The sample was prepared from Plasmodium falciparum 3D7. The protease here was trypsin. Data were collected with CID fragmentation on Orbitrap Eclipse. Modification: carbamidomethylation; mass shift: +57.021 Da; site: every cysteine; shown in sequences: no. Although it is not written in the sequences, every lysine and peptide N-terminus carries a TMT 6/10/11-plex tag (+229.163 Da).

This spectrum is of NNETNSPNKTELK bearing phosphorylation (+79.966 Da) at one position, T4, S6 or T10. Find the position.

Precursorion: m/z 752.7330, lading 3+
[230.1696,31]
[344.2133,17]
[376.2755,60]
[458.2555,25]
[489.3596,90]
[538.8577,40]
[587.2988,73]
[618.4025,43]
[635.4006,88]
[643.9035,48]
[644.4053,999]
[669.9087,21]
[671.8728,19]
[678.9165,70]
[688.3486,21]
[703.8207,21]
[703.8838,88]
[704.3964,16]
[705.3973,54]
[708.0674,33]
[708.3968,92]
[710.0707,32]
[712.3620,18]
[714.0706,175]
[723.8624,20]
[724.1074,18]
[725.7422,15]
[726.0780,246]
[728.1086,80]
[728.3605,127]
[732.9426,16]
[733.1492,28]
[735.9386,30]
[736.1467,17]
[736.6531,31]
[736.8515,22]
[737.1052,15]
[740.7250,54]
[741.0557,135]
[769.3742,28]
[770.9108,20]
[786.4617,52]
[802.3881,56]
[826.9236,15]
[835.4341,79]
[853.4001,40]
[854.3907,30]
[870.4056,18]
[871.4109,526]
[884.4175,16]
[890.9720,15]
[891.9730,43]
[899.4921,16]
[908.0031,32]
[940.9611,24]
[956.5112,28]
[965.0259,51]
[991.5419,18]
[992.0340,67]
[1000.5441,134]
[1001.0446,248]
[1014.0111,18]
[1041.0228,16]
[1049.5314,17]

The site is S6, that is, NNETNS(ph)PNKTELK. b4 at 688.3486 and b5 at 802.3881 can be explained by S6 but not by T4. The fragment evidence, y5²⁺ at 538.8577, y7²⁺ at 644.4053 and b9²⁺ at 769.3742, agrees with S6 but not with T10.

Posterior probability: 99%
Marked peaks: 230.1696 is cleaved tag, 344.2133 is b1, 376.2755 is y1, 458.2555 is b2, 489.3596 is y2, 538.8577 is y5²⁺, 587.2988 is b3, 618.4025 is y3, 635.4006 is y7-H2O²⁺, 644.4053 is y7²⁺, 678.9165 is y8-H3PO4²⁺, 688.3486 is b4, 735.9386 is y9-H3PO4²⁺, 769.3742 is b9²⁺, 770.9108 is b10-H3PO4²⁺, 786.4617 is y10-H3PO4²⁺, 802.3881 is b5, 871.4109 is b6-H3PO4, 884.4175 is b11²⁺, 890.9720 is y11-H2O²⁺, 891.9730 is b12-H3PO4²⁺, 908.0031 is y12-H3PO4²⁺, 940.9611 is b12²⁺